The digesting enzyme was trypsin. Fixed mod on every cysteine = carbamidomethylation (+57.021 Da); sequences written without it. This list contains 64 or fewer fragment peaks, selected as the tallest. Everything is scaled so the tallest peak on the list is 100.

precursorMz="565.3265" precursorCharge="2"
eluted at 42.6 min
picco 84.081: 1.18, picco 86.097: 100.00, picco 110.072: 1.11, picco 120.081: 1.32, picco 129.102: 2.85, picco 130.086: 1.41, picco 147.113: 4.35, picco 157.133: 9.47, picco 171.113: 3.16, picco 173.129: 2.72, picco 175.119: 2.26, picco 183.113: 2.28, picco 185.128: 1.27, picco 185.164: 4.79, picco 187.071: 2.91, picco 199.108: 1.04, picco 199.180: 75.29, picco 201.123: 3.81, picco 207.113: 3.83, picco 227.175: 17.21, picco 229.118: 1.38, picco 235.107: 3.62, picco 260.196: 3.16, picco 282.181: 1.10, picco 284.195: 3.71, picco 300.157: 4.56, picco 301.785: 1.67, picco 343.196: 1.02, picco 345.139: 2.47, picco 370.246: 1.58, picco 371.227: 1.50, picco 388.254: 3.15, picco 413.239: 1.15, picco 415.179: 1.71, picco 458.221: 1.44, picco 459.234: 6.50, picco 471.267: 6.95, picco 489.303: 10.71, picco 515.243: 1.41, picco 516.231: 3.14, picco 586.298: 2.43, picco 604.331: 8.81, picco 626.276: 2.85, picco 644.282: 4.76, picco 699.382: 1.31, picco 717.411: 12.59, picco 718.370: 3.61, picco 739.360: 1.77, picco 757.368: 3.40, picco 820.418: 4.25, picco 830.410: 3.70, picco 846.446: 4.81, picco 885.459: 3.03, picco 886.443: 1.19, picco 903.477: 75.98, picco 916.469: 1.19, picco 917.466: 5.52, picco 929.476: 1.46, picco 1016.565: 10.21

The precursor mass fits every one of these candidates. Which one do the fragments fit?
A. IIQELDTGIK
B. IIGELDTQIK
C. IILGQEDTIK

Answer: B

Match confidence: confident
Annotation: 84.081 K-NH3 immonium | 86.097 L/I immonium | 129.102 y1-H2O | 130.086 y1-NH3 | 147.113 y1 | 171.113 internal-IG | 187.071 internal-GE | 199.180 a2 | 201.123 internal-LD-CO | 227.175 b2 | 229.118 internal-LD | 260.196 y2 | 284.195 b3 | 300.157 internal-IGE | 343.196 internal-TQI | 345.139 internal-DTQ | 370.246 y3-H2O | 371.227 y3-NH3 | 388.254 y3 | 413.239 b4 | 415.179 internal-GELD | 458.221 internal-LDTQ | 489.303 y4 | 604.331 y5 | 717.411 y6 | 846.446 y7 | 885.459 y8-H2O | 886.443 y8-NH3 | 903.477 y8 | 1016.565 y9